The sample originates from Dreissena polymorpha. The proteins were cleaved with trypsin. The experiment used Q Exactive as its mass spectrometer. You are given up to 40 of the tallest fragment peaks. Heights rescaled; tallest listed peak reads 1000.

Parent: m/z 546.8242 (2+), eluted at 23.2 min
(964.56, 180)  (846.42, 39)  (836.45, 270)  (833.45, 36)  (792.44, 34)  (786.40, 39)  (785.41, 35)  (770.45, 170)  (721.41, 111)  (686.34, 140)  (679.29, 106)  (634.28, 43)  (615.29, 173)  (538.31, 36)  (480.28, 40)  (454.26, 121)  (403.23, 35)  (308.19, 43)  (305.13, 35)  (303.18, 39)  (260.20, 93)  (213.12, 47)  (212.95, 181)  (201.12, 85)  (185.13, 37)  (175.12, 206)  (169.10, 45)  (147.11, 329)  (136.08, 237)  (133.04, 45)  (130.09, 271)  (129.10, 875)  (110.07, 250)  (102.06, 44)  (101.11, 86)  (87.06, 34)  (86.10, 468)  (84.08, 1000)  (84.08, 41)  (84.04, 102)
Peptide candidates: {"KKDLQGYLK": "99%"}
Chemical formula: C50H85N13O14 | Monoisotopic mass: 1091.6339 Da | Matched intensity: 67% | Bonds covered: 6 of 8 | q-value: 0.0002 | Protein: TCTP domain-containing protein (DPMN_139283, A0A9D4G983) | Residues: 88-96 | Order taken from the database: L4-Q5, G6-Y7
Ions assigned:
(964.56, 180)(y8)  (846.42, 39)(?)  (836.45, 270)(y7)  (833.45, 36)(b7)  (792.44, 34)(?)  (786.40, 39)(?)  (785.41, 35)(?)  (770.45, 170)(?)  (721.41, 111)(y6)  (686.34, 140)(?)  (679.29, 106)(?)  (634.28, 43)(?)  (615.29, 173)(?)  (538.31, 36)(prec-NH3 2+)  (480.28, 40)(y4)  (454.26, 121)(?)  (403.23, 35)(?)  (308.19, 43)(?)  (305.13, 35)(?)  (303.18, 39)(?)  (260.20, 93)(y2)  (213.12, 47)(?)  (212.95, 181)(?)  (201.12, 85)(?)  (185.13, 37)(?)  (175.12, 206)(?)  (169.10, 45)(?)  (147.11, 329)(y1)  (136.08, 237)(immonium Y)  (133.04, 45)(?)  (130.09, 271)(y1-NH3)  (129.10, 875)(y1-H2O)  (110.07, 250)(?)  (102.06, 44)(?)  (101.11, 86)(a1)  (87.06, 34)(?)  (86.10, 468)(immonium L/I)  (84.08, 1000)(immonium K-NH3)  (84.08, 41)(?)  (84.04, 102)(immonium Q-NH3)